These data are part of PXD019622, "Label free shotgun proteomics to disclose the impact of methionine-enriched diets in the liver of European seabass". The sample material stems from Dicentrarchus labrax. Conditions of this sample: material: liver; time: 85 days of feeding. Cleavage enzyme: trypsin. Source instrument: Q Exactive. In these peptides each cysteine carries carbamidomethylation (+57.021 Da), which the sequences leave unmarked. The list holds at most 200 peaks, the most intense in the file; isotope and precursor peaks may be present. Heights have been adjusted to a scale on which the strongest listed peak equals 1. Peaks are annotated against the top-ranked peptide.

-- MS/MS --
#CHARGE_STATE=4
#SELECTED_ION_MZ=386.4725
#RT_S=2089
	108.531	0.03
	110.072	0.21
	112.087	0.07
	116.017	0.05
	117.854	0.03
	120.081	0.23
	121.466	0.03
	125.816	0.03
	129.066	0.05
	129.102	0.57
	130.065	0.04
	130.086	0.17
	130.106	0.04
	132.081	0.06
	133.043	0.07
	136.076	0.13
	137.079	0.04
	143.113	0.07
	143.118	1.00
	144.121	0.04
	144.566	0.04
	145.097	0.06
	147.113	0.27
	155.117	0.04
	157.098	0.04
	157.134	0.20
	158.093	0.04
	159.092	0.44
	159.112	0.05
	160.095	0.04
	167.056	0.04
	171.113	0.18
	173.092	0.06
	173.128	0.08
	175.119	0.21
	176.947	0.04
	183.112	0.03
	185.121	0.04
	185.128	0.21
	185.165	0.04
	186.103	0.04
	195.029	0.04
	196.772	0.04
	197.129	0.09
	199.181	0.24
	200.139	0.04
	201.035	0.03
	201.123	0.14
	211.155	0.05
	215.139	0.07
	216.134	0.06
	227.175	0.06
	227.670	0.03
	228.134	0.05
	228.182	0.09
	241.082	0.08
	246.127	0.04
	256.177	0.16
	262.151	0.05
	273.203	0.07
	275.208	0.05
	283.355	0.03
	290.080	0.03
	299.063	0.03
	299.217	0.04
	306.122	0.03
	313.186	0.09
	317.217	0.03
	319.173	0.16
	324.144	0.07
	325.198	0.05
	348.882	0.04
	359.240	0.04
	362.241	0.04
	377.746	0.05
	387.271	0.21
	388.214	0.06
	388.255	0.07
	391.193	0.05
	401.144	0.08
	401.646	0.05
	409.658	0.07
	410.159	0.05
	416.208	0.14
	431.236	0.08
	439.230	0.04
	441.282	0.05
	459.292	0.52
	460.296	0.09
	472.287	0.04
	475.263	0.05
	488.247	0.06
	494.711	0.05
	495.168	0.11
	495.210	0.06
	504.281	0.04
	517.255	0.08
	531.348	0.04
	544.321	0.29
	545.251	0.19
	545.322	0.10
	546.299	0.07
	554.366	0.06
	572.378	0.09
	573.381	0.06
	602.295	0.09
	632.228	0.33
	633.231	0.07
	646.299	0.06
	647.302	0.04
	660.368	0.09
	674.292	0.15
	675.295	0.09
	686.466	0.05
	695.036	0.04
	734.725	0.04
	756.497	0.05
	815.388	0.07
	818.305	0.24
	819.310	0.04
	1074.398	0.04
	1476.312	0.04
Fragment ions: 147.11: y(1), 275.21: y(2), 362.24: y(3), 459.29: y(4), 572.38: y(5), 756.50: y(7), 256.18: b(2), 416.21: b(3), 545.25: b(4), 674.29: b(5), 129.10: y(1)-18, 130.09: y(1)-17, 441.28: y(4)-18, 554.37: y(5)-18, 120.08: b(2)-17(2+), 228.18: a(2), 388.21: a(3), 517.26: a(4), 646.30: a(5), 112.09: Imm-R-17, 133.04: Imm-C(cam), 130.11: y(1)-18+i, 460.30: y(4)+i, 573.38: y(5)+i, 647.30: a(5)+i, 675.30: b(5)+i
Call: RVCEEIAIIPSKK - confident
Modifications: only the fixed ones
Bonds covered: 10 of 12
Protein: Small ribosomal subunit protein eS17 (zgc:114188, A0A8P4KQ87)
Residues: 33-45